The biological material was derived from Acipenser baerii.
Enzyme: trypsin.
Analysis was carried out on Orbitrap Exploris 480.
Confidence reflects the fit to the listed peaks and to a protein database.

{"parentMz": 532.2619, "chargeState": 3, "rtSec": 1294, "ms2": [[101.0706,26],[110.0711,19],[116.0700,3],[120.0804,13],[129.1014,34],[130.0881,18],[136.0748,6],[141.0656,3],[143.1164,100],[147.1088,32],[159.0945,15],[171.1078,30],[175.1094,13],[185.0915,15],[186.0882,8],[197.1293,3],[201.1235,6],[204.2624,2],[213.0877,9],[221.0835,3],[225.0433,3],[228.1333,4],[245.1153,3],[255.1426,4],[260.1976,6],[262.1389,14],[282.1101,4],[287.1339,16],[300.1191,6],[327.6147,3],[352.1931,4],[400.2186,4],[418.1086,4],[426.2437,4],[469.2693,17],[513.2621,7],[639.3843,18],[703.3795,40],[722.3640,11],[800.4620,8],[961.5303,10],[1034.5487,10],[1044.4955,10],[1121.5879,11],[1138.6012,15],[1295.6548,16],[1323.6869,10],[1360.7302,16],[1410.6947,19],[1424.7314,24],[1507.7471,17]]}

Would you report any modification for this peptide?
Yes. To be listed: deamidation on N14.

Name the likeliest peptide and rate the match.
SPDSSSSFTRPALN[+0.9840]K
Estimated confidence: very strong, 99%

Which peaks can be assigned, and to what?
120.0804 Imm-F | 129.1014 y1-H2O | 130.0881 y1-NH3 | 185.0915 b2 | 245.1153 y2-NH3 | 262.1389 y2 | 282.1101 b3-H2O | 300.1191 b3 | 426.2437 TRPA internal | 800.4620 y7 | 1034.5487 y9 | 1121.5879 y10 | 1295.6548 y12 | 1410.6947 y13 | 1507.7471 y14

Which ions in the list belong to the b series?
b2 and b3.

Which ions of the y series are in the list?
y2, y7, y9, y10, y12, y13 and y14.